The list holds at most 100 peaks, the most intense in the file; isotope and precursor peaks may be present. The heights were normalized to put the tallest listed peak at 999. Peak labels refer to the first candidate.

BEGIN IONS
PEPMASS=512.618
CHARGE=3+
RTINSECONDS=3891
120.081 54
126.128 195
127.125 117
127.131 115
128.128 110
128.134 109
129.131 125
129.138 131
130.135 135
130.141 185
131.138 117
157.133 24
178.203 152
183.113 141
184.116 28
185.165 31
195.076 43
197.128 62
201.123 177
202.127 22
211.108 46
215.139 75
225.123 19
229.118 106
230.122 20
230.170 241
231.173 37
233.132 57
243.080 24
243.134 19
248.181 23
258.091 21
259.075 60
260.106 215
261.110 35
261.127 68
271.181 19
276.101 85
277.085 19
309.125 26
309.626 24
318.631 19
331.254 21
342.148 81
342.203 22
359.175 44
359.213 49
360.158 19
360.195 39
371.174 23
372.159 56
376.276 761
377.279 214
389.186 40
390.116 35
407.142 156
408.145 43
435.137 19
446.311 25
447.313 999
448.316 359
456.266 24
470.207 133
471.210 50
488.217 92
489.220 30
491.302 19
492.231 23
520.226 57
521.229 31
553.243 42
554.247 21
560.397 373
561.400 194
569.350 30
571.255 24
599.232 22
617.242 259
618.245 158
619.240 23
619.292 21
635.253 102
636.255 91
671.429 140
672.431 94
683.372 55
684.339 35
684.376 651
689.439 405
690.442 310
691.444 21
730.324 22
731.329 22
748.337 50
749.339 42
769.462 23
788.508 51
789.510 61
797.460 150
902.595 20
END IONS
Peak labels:
  126.128 reporter
  127.125 reporter
  127.131 reporter
  128.128 reporter
  128.134 reporter
  129.131 reporter
  129.138 reporter
  130.135 reporter
  130.141 reporter
  131.138 reporter
  201.123 a2
  202.127 a2 13C
  211.108 b2-H2O
  215.139 internal EL-CO
  225.123 internal EL-H2O
  229.118 b2
  230.122 b2 13C
  230.170 whole tag
  231.173 whole tag 13C
  233.132 internal M(+15.99)L-CO
  243.134 internal EL
  260.106 internal MQ
  261.110 internal MQ 13C
  261.127 internal M(+15.99)L
  276.101 internal QM(+15.99)
  342.148 b3-H2O
  342.203 internal LVE
  359.175 internal VMQ
  360.158 b3
  360.195 internal M(+15.99)LV
  376.276 y1
  377.279 y1 13C
  389.186 internal QM(+15.99)L
  407.142 internal MQM(+15.99)
  408.145 internal MQM(+15.99) 13C
  447.313 y2
  448.316 y2 13C
  470.207 b4-H2O
  471.210 b4-H2O 13C
  488.217 b4
  489.220 b4 13C
  520.226 internal MQM(+15.99)L
  521.229 internal MQM(+15.99)L 13C
  560.397 y3
  561.400 y3 13C
  571.255 b5-CH4SO
  617.242 b5-H2O
  618.245 b5-H2O 13C
  635.253 b5
  671.429 y4-H2O
  672.431 y4-H2O 13C
  684.339 b6-CH4SO
  689.439 y4
  690.442 y4 13C
  691.444 y4 13C2
  730.324 b6-H2O
  748.337 b6
  749.339 b6 13C
  788.508 y5
Best hit: EVMQM(+15.99)LVELAK(+229.16)
Chance of being right: 0.99
Mods: oxidation on M5 and a TMT 6/10/11-plex tag on K11
Calculated mass: 1534.8302 Da
Explained intensity: 78%
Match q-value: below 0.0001
Neutral mass: 1534.832 Da

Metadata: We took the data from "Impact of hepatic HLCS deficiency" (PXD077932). The sample was prepared from Mus musculus. Conditions of this sample: run type: fraction series; material: liver; genotype: Hlcs floxed; time: 24 h fasted; tmt mix: eGFP-injected control and iCre-injected Hlcs liver knockout; fraction: 13. Protein digestion was performed with trypsin. The instrument in this experiment was Orbitrap Fusion Lumos; ions were fragmented by HCD.